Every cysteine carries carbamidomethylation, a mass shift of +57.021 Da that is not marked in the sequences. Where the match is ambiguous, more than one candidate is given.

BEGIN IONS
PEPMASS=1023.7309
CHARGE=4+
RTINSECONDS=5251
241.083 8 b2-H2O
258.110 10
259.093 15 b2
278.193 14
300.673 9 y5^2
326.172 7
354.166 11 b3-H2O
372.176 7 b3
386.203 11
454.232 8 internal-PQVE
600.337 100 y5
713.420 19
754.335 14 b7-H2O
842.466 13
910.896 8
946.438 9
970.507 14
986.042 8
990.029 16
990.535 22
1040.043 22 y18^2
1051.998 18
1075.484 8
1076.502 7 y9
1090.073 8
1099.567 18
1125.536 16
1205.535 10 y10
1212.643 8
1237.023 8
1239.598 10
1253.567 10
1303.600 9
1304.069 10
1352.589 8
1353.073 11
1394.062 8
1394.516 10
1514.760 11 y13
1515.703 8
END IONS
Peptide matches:
#1 EELAEAEIIKDS[+79.9663]PDS[+79.9663]PEPPNKKPLVEMDETPQVEK (0.60)

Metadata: Source species: Homo sapiens. Sample details: strain: Jurkat (CD22BBz CAR clone) co-incubated with NALM6; material: cells; time: 15 min co-incubation; extract: phosphopeptides (TiO2 and Fe-NTA enrichment); fraction: high pH fraction 11. Peptides were produced with trypsin as the protease. Spectra were recorded on Q Exactive HF-X using HCD fragmentation.